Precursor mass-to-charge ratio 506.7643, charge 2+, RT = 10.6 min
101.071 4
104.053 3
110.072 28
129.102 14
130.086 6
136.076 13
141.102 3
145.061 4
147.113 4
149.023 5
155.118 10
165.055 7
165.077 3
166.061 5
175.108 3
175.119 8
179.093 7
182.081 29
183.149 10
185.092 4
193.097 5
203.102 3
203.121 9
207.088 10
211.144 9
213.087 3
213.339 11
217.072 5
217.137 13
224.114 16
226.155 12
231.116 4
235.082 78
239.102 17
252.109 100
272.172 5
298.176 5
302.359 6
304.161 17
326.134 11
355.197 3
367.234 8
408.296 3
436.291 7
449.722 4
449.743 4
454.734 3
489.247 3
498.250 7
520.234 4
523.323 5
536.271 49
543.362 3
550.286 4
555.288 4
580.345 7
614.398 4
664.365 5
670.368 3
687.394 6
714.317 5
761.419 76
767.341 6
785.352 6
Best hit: NHPKPISGY (prob. 0.99)
Mods: none
Theoretical neutral mass: 1011.5138 Da
Explained intensity: 68%
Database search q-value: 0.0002
Source protein: Dot/Icm T4SS effector MavL (mavL, A0AAN5PF29)
Protein's organism: Legionella pneumophila
Precursor neutral mass: 1011.514 Da
Peptide ends: one end was not made by the enzyme
Identified fragments: y1 +Y at 182.081 | y2 +G at 239.102 | y3 +S at 326.134 | y5 +PI at 536.271 | y6 +K at 664.365 | y7 +P at 761.419 | y8^2 +H at 449.743 | b2 +NH at 252.109 | b6 at 687.394 | b2-NH3 at 235.082 | b6-NH3 at 670.368 | a2 at 224.114 | p-NH3^2 at 498.250 | internal SG at 145.061 | internal PI-CO at 183.149 | internal PI at 211.144 | internal PK at 226.155 | internal PIS at 298.176 | internal PISG at 355.197 | internal PKPI at 436.291 | internal PKPIS at 523.323 | internal PKPISG at 580.345 | immonium H at 110.072 | immonium Y at 136.076

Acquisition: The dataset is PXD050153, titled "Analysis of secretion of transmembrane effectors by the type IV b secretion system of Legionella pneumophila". This one is from Legionella pneumophila. Enzymatic digestion was performed using trypsin. Recorded with HCD fragmentation (instrument: Q Exactive).